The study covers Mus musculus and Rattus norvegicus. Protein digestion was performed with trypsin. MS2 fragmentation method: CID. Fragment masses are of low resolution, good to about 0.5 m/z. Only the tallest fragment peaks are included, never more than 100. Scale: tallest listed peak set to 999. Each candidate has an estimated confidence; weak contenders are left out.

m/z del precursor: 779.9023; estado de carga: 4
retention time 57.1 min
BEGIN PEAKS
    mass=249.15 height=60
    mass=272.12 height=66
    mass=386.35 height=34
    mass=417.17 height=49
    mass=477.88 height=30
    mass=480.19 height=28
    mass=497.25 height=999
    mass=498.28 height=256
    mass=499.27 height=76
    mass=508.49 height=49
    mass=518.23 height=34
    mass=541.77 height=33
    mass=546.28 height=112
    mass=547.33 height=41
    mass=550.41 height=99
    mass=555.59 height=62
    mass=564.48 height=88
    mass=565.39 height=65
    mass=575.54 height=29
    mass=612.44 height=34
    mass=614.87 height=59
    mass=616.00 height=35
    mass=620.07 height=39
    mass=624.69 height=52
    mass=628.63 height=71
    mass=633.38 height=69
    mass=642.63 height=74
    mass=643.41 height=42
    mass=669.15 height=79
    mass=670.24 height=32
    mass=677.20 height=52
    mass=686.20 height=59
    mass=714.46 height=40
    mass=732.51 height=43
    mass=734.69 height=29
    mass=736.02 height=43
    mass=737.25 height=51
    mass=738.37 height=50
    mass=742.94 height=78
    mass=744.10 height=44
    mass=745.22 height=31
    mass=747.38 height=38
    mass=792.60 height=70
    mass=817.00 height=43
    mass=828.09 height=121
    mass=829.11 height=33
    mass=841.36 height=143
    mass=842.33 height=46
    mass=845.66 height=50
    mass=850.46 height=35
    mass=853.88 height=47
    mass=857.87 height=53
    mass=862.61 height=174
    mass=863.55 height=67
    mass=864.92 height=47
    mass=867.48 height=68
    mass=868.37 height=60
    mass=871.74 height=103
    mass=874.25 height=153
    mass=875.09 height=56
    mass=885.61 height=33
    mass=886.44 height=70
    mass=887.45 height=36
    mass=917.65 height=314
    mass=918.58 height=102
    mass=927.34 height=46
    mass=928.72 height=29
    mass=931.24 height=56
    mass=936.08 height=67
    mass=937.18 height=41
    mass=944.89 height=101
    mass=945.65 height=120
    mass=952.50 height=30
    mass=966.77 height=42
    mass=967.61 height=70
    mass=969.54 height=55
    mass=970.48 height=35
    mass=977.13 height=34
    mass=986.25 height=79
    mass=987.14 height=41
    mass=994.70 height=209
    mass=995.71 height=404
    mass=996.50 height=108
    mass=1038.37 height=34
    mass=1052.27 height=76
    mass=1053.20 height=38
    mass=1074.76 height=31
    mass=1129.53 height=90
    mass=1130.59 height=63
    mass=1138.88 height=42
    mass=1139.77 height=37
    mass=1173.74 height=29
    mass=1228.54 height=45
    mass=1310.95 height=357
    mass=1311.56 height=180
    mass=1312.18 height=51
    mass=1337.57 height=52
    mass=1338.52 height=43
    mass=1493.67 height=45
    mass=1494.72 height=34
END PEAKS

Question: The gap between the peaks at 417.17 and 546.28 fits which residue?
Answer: A difference of 129.11 is observed; it matches glutamate (E), residue mass 129.04.

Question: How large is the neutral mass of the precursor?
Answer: That works out to 3115.580 Da: (m/z − 1.00728) × 4.

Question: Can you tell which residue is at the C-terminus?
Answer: R = arginine.

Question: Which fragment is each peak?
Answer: 497.25 y4, 995.71 y20++, 1310.95 b25++, 917.65 y18++, 498.28 y4 isotope, 994.70 b19++, 862.61 b17-H2O++, 874.25 y17++ or b25+++, 841.36 y8, 828.09 b16++, 546.28 b4, 871.74 b17++, 944.89 b18++, 1129.53 y10, 564.48 b9++, 742.94 b14++, 886.44 b7, 272.12 y2, 1130.59 y10 isotope, 969.54 y9, 417.17 b3, 842.33 y8 isotope, 1228.54 y11, 547.33 b4 isotope, 887.45 b7 isotope, 970.48 y9 isotope, 480.19 y4-NH3

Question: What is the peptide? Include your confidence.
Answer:
1) FIREPKDQIGVSGGVASFVC(+57.02)QATGDPKPR (confidence 99%)